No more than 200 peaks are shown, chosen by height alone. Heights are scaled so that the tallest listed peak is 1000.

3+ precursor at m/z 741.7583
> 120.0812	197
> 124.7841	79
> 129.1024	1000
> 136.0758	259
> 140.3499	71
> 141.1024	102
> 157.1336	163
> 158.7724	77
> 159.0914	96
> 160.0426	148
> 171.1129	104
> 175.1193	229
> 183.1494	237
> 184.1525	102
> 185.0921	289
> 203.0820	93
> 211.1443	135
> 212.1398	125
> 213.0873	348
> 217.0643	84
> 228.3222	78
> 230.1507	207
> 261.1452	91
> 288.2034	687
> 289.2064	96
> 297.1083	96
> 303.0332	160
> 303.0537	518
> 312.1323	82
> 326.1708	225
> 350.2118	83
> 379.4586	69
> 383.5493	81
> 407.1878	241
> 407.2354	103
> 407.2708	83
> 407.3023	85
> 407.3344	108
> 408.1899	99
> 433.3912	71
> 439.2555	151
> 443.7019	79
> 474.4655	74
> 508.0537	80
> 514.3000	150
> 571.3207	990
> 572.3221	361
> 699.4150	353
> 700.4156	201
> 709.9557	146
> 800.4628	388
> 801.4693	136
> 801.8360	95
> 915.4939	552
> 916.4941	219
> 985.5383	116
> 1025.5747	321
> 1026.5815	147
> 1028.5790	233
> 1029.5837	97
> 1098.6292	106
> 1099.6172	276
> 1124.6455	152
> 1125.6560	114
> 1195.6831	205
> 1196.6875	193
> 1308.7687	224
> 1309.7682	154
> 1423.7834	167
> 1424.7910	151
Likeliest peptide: DPILYRPVAVALDTKGPEIR (very strong, 99%)
Modifications: none; Chemical formula: C101H167N27O29; Explained intensity: 65%; Backbone bonds with an ion: 13 of 19; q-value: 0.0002; Protein match: Pyruvate kinase PKM (PKM, P14618)
Annotated peaks: 136.0758: Y immonium, 171.1129: int(VA), 175.1193: y1, 183.1494: int(PI-28), 185.0921: a2, 211.1443: int(PI), 212.1398: int(TK-18), 213.0873: b2, 230.1507: int(TK), 288.2034: y2, 289.2064: y2 iso1, 326.1708: b3, 350.2118: y6^2, 439.2555: b4, 514.3000: y4, 571.3207: y5, 572.3221: y5 iso1, 699.4150: y6, 700.4156: y6 iso1, 800.4628: y7, 801.4693: y7 iso1, 915.4939: y8, 916.4941: y8 iso1, 1025.5747: b9, 1026.5815: b9 iso1, 1028.5790: y9, 1029.5837: y9 iso1, 1099.6172: y10, 1124.6455: b10, 1125.6560: b10 iso1, 1195.6831: b11, 1196.6875: b11 iso1, 1308.7687: b12, 1309.7682: b12 iso1, 1423.7834: b13, 1424.7910: b13 iso1

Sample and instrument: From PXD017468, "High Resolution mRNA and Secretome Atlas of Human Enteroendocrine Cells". The sample derives from Homo sapiens. Recorded for this sample: material: organoid conditioned medium; treatment: forskolin; dose: 10 µM; time: 24 h secretion after 5 days differentiation; extract: 10 kDa filtrate, endogenous peptides. Protein cleavage by trypsin. Note that the data were acquired on Q Exactive HF with HCD fragmentation.